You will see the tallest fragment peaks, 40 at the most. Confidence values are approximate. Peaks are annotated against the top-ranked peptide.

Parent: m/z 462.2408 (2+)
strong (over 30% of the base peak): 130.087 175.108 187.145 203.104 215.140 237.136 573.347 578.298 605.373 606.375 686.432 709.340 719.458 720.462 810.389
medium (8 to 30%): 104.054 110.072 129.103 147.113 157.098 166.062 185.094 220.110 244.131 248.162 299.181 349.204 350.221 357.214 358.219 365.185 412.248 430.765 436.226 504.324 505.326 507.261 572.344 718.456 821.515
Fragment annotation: imm M at 104.05, y1-18 at 129.10, y1-17 at 130.09, y1 at 147.11, a2 at 187.15, b2 at 215.14, y3 at 365.19, y4 at 436.23, y5 at 507.26, y6 at 578.30, y7 at 709.34, y8 at 810.39
ID: ITMAAAMSK
Probability: 99%
Error: +5.9 ppm; Cleavages seen: 7 of 8; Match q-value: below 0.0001; From protein: DNA-directed RNA polymerase subunit beta (rpoB1, Q6LXI9); Protein positions: 151-159; Species: Methanococcus maripaludis; Residues whose order the peaks leave open: M7-S8

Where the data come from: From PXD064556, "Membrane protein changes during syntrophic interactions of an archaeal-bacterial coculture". Species listed for the study: Nitratidesulfovibrio vulgaris str. Hildenborough and Methanococcus maripaludis S2. Sample details: material: whole cells; medium: CCMA medium, anaerobic, 37 °C; time: stationary phase. Enzymatic digestion was performed using trypsin. Spectra were recorded on Orbitrap Exploris 480 using HCD fragmentation.